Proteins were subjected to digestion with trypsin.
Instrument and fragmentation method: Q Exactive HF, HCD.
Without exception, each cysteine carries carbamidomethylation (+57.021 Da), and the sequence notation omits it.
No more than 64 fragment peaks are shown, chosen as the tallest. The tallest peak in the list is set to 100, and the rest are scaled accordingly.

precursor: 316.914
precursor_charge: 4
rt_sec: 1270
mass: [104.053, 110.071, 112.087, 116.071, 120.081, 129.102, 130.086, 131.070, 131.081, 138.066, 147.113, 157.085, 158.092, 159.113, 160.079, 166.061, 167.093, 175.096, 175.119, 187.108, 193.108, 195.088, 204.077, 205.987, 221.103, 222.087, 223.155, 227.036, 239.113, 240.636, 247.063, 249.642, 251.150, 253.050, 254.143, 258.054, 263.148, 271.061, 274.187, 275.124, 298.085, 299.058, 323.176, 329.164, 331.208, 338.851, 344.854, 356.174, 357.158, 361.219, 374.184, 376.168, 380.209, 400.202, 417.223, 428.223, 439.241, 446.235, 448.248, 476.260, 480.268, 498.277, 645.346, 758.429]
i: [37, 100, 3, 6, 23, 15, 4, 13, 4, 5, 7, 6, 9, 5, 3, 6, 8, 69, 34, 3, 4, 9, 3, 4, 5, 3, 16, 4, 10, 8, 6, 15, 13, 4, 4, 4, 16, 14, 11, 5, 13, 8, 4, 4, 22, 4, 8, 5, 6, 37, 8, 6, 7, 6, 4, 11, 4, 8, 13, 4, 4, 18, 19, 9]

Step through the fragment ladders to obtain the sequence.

Precursor m/z = 316.914, charge = 4+, neutral mass = 1263.627 Da.

y fragments, read from the C-terminus, starting with one water and one proton (19.018):
y1 175.119: +156.101 = R
y2 274.187: +99.068 = V
y3 361.219: +87.032 = S
y4 498.277: +137.058 = H
y5 645.346: +147.069 = F
y6 758.429: +113.083 = L/I
MH+ exceeds the last y ion by 506.21, corresponding to a stretch that the mass alone does not identify

These singly charged ions give only part of the sequence: <gap 506.21>LFHSVR. L stands for leucine or isoleucine, which have the same mass.

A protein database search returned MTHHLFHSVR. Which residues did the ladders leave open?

506.21: MTHH, 506.206 by calculation
Its calculated mass is 1263.629 Da, and the precursor gives 1263.627.

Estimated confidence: very high
Fragment annotation: 110.07: Imm-H, 361.22: y3, 104.05: Imm-M, 175.12: y1, 120.08: Imm-F, 645.35: y5, 498.28: y4, 223.16: internal HL-28, 249.64: y4(2+), 251.15: internal HL, 448.25: y7(2+), 274.19: y2, 239.11: internal TH, 158.09: y1-17, 758.43: y6, 240.64: y4-18(2+), 344.85: y8(3+), 221.10: internal TH-18, 159.11: internal SV-28, 275.12: internal HH, 480.27: y4-18, 439.24: y7-18(2+), 323.18: y5(2+), 187.11: internal SV, 112.09: Imm-R-17